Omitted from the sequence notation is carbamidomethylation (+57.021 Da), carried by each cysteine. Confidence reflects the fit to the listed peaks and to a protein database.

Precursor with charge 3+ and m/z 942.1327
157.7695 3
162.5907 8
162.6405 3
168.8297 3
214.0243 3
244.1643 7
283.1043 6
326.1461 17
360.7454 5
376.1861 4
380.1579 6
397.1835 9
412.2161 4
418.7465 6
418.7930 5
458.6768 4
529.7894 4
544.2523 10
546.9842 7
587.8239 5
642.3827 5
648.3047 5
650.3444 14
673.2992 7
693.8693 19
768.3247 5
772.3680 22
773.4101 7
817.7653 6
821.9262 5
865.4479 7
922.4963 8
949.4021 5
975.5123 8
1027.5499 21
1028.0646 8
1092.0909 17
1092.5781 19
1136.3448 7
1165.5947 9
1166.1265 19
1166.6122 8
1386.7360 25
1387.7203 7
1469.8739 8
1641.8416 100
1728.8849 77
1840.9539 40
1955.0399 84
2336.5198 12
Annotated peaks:
| m/z | ion |
|---|---|
| 244.16 | y2 |
| 326.15 | b4-H3PO4 |
| 376.19 | internal-FEV |
| 397.18 | b5-H3PO4 |
| 412.22 | internal-PDAK |
| 544.25 | b6-H3PO4 |
| 587.82 | y11²⁺ |
| 642.38 | y6 |
| 673.30 | b7-H3PO4 |
| 693.87 | y13²⁺ |
| 772.37 | b8-H3PO4 |
| 975.51 | y9 |
| 1027.55 | y20²⁺ |
| 1092.09 | y21²⁺ |
| 1165.59 | y22²⁺ |
| 1386.74 | y13 |
| 1641.84 | y16 |
| 1728.88 | y17 |
| 1955.04 | y19 |
Possible identities:
* AS[+79.9663]GQAFEVILSPSAPDAKGEFPLSTPK (prob. 0.90)
Elemental formula: C124H195N30O43P; Monoisotopic mass: 2823.3732 Da; Intensity explained: 64%; Cleavages seen: 11 of 26

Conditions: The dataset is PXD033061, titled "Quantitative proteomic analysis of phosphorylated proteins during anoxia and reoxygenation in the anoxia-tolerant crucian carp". Sample species: Carassius carassius. Sample conditions: material: brain; extract: phosphopeptides (TiO2 enrichment). Protease: trypsin. Measurements were performed with Q Exactive as the instrument.